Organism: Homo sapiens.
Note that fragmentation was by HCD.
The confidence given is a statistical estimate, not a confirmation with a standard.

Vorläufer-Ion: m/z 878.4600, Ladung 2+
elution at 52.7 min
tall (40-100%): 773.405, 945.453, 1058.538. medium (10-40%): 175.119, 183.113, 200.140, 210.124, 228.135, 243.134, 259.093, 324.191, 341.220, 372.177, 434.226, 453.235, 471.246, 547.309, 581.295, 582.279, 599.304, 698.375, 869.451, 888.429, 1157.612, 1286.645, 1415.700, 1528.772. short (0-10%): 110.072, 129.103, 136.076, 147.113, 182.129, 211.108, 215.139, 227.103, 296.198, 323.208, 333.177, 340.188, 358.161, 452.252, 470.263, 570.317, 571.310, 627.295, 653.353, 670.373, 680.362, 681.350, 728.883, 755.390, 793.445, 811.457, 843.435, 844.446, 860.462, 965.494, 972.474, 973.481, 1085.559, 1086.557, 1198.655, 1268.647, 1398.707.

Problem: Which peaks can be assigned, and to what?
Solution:
- 129.103: y1-H2O
- 147.113: y1
- 200.140: a2
- 210.124: b2-H2O
- 211.108: b2-NH3
- 215.139: int. LT
- 227.103: int. PE
- 228.135: b2
- 243.134: int. LE
- 259.093: int. EE
- 323.208: b3-H2O
- 324.191: b3-NH3
- 333.177: y3
- 340.188: int. PEL
- 341.220: b3
- 358.161: int. EEV
- 372.177: int. LEE
- 434.226: y4
- 452.252: b4-H2O
- 453.235: b4-NH3
- 470.263: b4
- 471.246: int. VLEE
- 547.309: y5
- 571.310: a5
- 581.295: b5-H2O
- 582.279: b5-NH3
- 599.304: b5
- 627.295: int. PELTGE
- 670.373: a6
- 680.362: b6-H2O
- 681.350: b6-NH3
- 698.375: b6
- 755.390: y7-H2O
- 773.405: y7
- 793.445: b7-H2O
- 811.457: b7
- 869.451: prec-H2O++
- 888.429: y8
- 945.453: y9
- 965.494: b9-H2O
- 1058.538: y10
- 1157.612: y11
- 1268.647: y12-H2O
- 1286.645: y12
- 1415.700: y13
- 1528.772: y14

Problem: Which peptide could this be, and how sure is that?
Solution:
* QVLEEVLGDPELTGEK (secure, 99%)

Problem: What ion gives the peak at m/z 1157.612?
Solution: That's y11 at m/z 1157.612, in other words the last 11 residues (VLGDPELTGEK), charge 1+.

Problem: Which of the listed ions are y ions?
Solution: y1, y3, y4, y5, y7, y8, y9, y10, y11, y12, y13 and y14.